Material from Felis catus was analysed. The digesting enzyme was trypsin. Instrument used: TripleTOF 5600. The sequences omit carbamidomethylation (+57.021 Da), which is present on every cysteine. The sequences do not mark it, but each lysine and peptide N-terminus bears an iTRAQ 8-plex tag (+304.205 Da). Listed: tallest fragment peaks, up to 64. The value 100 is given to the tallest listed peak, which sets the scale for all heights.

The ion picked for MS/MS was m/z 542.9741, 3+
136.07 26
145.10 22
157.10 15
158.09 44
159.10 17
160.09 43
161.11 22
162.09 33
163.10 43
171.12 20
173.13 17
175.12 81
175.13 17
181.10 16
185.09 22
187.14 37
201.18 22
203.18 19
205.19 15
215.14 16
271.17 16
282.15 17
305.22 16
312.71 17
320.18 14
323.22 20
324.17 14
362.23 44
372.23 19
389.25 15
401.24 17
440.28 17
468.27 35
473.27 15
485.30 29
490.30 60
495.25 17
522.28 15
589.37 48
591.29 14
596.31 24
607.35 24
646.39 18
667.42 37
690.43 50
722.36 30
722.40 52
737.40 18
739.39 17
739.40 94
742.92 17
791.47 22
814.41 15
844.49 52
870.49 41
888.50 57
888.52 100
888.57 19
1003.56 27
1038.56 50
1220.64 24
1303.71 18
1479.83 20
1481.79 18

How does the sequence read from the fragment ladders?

A neutral mass of 1625.900 Da follows from the precursor at m/z 542.9741 with charge 3+.

The y-ion series, read from the C-terminus, with a start of 19.018 (water plus a proton):
y1 175.12: +156.10 = R
y3 389.25: +214.13 = maybe L/I + T; order not shown
y4 490.30: +101.05 = T
y5 589.37: +99.07 = V
y6 690.43: +101.06 = T
y7 791.47: +101.04 = T
y8 888.52: +97.05 = P
y9 1003.56: +115.04 = D
From the end of the y ladder to the whole peptide (MH+): 623.35 = an unread stretch

b ladder, read from the N-terminal end, beginning with a proton (1.007):
b1 468.27: +467.26 = Y with the terminal +304.21
b3 739.40: +271.13 = maybe D + R; order not shown
b 1038.56: +299.16 = maybe L/I + W; order not shown

The complement of y 1003.56 lies 156.09 from b 468.27: R

The steps fix YRDPTTVT[214.13]R, where a mass stands for residues that they leave open.

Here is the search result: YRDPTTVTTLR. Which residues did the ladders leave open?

214.13 = TL (calculated 214.132)
The whole peptide comes to 1625.904 Da, against 1625.900 measured.

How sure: 99%
Fragment ions:
ion	m/z
imm Y	136.07
y1	175.12
y2-NH3	271.17
whole tag	305.22
y3-NH3	372.23
y3	389.25
a1	440.28
b1	468.27
y4-NH3	473.27
y4	490.30
y5	589.37
b2-NH3	607.35
y6	690.43
b3	739.40
y7	791.47
y8-H2O	870.49
y8	888.52
y9	1003.56
b6	1038.56
b8-H2O	1220.64